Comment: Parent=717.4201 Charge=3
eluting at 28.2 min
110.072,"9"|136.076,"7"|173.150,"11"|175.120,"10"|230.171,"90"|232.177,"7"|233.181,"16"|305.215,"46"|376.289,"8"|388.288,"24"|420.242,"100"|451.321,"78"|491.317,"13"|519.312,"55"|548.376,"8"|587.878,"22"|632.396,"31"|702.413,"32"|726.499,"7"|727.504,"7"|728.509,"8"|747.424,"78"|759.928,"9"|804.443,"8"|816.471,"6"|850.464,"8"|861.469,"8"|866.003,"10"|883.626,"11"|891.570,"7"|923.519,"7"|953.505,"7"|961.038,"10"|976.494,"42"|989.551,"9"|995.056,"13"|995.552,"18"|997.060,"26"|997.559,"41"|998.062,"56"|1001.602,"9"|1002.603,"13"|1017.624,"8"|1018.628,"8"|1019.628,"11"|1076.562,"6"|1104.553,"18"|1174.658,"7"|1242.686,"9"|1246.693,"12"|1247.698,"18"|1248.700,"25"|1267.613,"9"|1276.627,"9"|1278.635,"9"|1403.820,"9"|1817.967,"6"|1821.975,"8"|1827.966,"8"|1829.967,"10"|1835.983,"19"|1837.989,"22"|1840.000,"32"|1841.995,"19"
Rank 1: (+304.21)-DVIDGGDQYK(+304.21)K(+304.21), probability 0.99
PTMs: a TMTpro tag on the N-terminus, a TMTpro tag on K10 and a TMTpro tag on K11
Error: +8.5 ppm
Backbone bonds with an ion: 10 of 10
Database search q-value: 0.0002
Species: Mus musculus
Stretches of unproven order: none
Fragment assignments: 136.076 imm(Y) | 305.215 cleaved tag | 420.242 b1 | 451.321 y1 | 491.317 a2 | 519.312 b2 | 587.878 y4++ | 632.396 b3 | 702.413 y7++ | 747.424 b4 | 759.928 y8++ | 804.443 b5 | 816.471 y9++ | 850.464 b10++ | 861.469 b6 | 866.003 y10++ | 883.626 y2 | 976.494 b7 | 1076.562 a8 | 1104.553 b8 | 1267.613 b9 | 1403.820 y7

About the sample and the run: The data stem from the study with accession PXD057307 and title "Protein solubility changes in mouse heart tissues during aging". Species of origin: Mus musculus. Recorded for this sample: material: heart tissue; fraction: 31. The enzyme used for digestion was trypsin. Fragmentation: HCD; instrument: Q Exactive HF.